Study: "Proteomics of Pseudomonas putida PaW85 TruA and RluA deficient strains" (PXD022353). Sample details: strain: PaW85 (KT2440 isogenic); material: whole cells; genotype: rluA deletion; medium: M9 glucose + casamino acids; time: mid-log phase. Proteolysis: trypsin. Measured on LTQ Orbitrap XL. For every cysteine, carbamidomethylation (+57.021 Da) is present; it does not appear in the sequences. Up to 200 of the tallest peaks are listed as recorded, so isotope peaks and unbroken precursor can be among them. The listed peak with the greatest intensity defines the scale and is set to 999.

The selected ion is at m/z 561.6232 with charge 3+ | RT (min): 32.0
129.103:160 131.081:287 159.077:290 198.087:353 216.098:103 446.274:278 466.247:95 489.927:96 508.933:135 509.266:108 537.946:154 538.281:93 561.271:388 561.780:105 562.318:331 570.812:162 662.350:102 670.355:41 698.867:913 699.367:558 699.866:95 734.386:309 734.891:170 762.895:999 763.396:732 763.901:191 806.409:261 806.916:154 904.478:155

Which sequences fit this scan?
ASGAGGQHINKTDSAIR (high)

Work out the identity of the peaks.
a2 at 131.081, b2 at 159.077, b3-H2O at 198.087, b3 at 216.098, y4 at 446.274, y14+++ at 489.927, y15+++ at 508.933, y15+++ isotope at 509.266, y16+++ at 537.946, y16+++ isotope at 538.281, y6 at 662.350, y12++ at 670.355, y13++ at 698.867, y13++ isotope at 699.367, y13++ 2nd isotope at 699.866, y14++ at 734.386, y14++ isotope at 734.891, y15++ at 762.895, y15++ isotope at 763.396, y15++ 2nd isotope at 763.901, y16++ at 806.409, y16++ isotope at 806.916, y8 at 904.478